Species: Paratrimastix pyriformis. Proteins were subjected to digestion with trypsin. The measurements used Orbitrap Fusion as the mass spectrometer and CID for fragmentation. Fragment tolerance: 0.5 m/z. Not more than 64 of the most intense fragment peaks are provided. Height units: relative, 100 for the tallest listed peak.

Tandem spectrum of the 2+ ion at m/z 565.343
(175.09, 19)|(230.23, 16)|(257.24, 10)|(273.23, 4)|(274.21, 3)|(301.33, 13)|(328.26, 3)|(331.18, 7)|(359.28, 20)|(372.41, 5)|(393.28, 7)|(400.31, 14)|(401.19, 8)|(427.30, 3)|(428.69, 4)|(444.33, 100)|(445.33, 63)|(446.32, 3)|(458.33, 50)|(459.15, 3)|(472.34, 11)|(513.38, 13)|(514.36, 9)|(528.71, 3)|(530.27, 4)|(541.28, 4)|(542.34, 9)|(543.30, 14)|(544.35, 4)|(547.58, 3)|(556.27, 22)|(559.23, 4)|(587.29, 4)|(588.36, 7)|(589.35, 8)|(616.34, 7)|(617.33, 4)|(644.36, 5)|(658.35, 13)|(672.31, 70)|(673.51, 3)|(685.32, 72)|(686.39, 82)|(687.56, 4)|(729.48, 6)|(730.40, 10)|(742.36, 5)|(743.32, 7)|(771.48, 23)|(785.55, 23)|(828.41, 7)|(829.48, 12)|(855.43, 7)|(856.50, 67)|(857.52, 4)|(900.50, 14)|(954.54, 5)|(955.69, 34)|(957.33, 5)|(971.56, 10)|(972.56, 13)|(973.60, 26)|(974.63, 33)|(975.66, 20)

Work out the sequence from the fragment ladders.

The 2+ precursor ion, m/z 565.343, has neutral mass 1128.671 Da.

The y ions, taken from the C-terminus, build up from water plus a proton (19.018):
y1 175.09: +156.07 = R
y2 274.21: +99.12 = V
y4 458.33: +184.12 = maybe A + L/I, or P + S; order not shown
y5 587.29: +128.96 = E
y6 658.35: +71.06 = A
y7 771.48: +113.13 = L/I
Delta (MH+ - last y): 358.20 = E with the terminal +229.16

Reading from the N-terminal end, the b series starts at a proton (1.007):
b1 359.28: +358.27 = E with the terminal +229.16
b2 472.34: +113.06 = L/I
b3 543.30: +70.96 = A
b4 672.31: +129.01 = E
b5 785.55: +113.24 = L/I
b6 856.50: +70.95 = A
b7 955.69: +99.19 = V
Gap between the last b ion and the whole peptide (MH+, less water): 155.98 = R

The peptide matched here is [+229.1629]-EIAELAVR; its mass is calculated as 1128.671 Da. The ladders do not distinguish L from I.

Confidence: almost certain
Fragment assignments: 444.33 [a2], 672.31 [b4], 856.50 [b6], 458.33 [y4], 955.69 [b7], 785.55 [b5], 771.48 [y7], 556.27 [precursor-H2O^2], 359.28 [b1], 175.09 [y1], 543.30 [b3], 658.35 [y6], 472.34 [b2], 257.24 [y2-NH3], 331.18 [a1], 644.36 [a4], 544.35 [b3 isotope], 587.29 [y5], 857.52 [b6 isotope], 673.51 [b4 isotope], 328.26 [y3-NH3], 274.21 [y2], 459.15 [y4 isotope]